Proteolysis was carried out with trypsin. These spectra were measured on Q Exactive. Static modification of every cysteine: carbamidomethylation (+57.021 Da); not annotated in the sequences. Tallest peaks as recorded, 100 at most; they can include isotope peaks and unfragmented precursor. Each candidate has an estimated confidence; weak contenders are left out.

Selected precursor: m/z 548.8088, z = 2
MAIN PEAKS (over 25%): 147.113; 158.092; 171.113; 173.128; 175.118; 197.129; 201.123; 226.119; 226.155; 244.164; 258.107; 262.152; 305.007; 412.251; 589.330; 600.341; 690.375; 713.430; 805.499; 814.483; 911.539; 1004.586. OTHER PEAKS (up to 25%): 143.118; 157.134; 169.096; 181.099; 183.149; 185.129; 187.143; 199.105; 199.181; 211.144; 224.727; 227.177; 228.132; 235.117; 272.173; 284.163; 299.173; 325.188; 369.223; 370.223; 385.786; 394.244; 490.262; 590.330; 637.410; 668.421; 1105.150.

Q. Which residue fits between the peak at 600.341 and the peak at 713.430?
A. gap=113.089; residue=leucine or isoleucine (L/I); residue mass=113.084

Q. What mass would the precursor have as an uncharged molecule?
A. Mass (neutral) 1095.603 Da, computed as (m/z − 1.00728) × 2.

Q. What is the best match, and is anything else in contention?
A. ANPTLGGTLPR
Certainty: very high

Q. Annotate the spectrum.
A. a2 158.092, y1 175.118, LGG internal 228.132, y2 272.173, y6 600.341, y7 713.430, y8 814.483, y9 911.539

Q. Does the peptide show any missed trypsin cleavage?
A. No site was missed.